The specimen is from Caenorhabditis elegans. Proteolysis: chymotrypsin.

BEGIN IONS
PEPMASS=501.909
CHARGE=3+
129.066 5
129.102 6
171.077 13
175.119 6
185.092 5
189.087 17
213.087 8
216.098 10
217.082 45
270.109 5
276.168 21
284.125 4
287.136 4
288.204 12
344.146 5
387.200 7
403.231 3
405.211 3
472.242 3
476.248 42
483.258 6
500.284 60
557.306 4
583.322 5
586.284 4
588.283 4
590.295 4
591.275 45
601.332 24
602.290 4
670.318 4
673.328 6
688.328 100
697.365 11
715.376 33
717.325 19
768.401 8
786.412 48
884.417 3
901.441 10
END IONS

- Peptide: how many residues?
  It has 13 residues.

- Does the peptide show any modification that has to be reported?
  The answer is no.

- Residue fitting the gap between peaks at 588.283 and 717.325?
  A residue mass of 129.043, that of glutamate (E), matches the observed gap of 129.042.

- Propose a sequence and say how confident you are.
  MNKVDEVPDAETR (confidence 99%)

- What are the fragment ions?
  m/z 175.119: y1
m/z 276.168: y2
m/z 405.211: y3
m/z 476.248: y4
m/z 591.275: y5
m/z 688.328: y6
m/z 588.283: b5
m/z 717.325: b6
m/z 387.200: y3-H2O
m/z 287.136: y5-H2O++
m/z 670.318: y6-H2O
m/z 185.092: int(PD-CO)
m/z 213.087: int(PD)
m/z 284.125: int(PDA)
m/z 344.146: int(VDE)
m/z 472.242: int(KVDE)

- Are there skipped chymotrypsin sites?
  Count: 0.

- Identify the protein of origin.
  Elongation factor Tu, mitochondrial (tufm-1, G5ECM6), residues 175 to 187; it is shared, with other genes numbering 1.

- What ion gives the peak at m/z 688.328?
  That peak, m/z 688.328, is y6: the last 6 residues (PDAETR), charge 1+.